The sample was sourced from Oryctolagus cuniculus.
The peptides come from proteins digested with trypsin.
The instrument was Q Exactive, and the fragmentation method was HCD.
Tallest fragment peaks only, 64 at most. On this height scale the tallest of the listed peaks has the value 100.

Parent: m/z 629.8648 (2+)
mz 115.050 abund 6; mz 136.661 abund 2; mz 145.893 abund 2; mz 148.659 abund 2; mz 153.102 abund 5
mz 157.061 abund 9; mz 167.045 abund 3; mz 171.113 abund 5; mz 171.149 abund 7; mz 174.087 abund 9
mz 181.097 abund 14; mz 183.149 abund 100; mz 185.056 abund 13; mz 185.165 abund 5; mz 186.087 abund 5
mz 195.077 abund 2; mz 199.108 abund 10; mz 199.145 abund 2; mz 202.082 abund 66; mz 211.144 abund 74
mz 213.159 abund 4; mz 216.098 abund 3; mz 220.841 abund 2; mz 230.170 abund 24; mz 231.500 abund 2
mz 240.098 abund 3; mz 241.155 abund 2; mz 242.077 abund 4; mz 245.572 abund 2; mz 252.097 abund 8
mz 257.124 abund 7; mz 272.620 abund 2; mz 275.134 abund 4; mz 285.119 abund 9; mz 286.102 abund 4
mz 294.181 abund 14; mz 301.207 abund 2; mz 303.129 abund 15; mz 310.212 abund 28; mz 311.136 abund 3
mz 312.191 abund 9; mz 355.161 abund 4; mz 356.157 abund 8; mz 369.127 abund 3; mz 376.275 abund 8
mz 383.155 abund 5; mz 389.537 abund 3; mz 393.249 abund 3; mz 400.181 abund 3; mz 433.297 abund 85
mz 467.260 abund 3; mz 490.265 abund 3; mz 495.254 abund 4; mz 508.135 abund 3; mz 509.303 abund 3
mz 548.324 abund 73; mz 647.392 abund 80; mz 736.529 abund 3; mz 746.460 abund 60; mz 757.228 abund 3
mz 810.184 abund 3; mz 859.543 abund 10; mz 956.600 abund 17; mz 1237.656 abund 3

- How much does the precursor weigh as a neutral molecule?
  1257.715 Da, found by subtracting 1.00728 from the m/z and multiplying the difference by 2.

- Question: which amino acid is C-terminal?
  Lysine, symbol K.

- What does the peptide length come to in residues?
  Number of residues: 10.

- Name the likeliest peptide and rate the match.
  SNTPIVVDGK(tmt)
Certainty: near certain

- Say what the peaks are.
  171.11 = internal TP-CO, 171.15 = internal VV-CO, 174.09 = a2, 181.10 = internal TP-H2O, 183.15 = internal PI-CO, 185.06 = b2-NH3, 185.17 = internal IV-CO, 199.11 = internal TP, 199.15 = internal VV, 202.08 = b2, 211.14 = internal PI, 213.16 = internal IV, 216.10 = internal NT, 230.17 = whole tag, 275.13 = a3, 285.12 = b3-H2O, 286.10 = b3-NH3, 294.18 = internal TPI-H2O, 303.13 = b3, 310.21 = internal PIV, 312.19 = internal TPI, 376.28 = y1, 383.16 = b4-NH3, 400.18 = b4, 433.30 = y2, 495.25 = b5-H2O, 548.32 = y3, 647.39 = y4, 746.46 = y5, 859.54 = y6, 956.60 = y7

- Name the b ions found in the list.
  b2, b3 and b4.